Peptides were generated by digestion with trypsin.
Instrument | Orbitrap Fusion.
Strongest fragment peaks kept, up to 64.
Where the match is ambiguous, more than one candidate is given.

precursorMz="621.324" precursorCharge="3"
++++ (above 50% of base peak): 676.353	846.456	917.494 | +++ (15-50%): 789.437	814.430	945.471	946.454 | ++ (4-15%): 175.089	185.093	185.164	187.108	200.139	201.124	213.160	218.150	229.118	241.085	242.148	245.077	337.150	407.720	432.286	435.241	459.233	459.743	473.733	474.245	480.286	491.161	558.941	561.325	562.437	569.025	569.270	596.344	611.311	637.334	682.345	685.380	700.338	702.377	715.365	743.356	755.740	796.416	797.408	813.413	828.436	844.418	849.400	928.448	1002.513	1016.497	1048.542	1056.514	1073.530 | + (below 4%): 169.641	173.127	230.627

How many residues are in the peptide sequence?
The peptide is 17 residues long.

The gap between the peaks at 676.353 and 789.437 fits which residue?
Gap: 113.084 | Match: leucine or isoleucine (L/I) | Residue mass: 113.084

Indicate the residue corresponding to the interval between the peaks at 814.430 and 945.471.
The observed gap, 131.041, agrees with the residue mass of methionine (M), 131.040.

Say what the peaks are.
218.150 is y2+ +AK, 432.286 is y4+ +TI, 561.325 is y5+ +E, 676.353 is y6+ +D, 789.437 is y7+ +L, 846.456 is y8+ +G, 917.494 is y9+ +A, 1048.542 is y10+ +M, 814.430 is b7+, 407.720 is b7++, 945.471 is b8+ +M, 1073.530 is b10+ +AG, 200.139 is y2-H2O+, 201.124 is y2-NH3+, 796.416 is b7-H2O+, 797.408 is b7-NH3+, 928.448 is b8-NH3+, 229.118 is int(LD), 242.148 is int(AGL), 245.077 is int(DE)

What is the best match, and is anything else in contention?
VKNLTEEMAGLDETIAK 99%

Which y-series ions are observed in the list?
y2, y4, y5, y6, y7, y8, y9 and y10.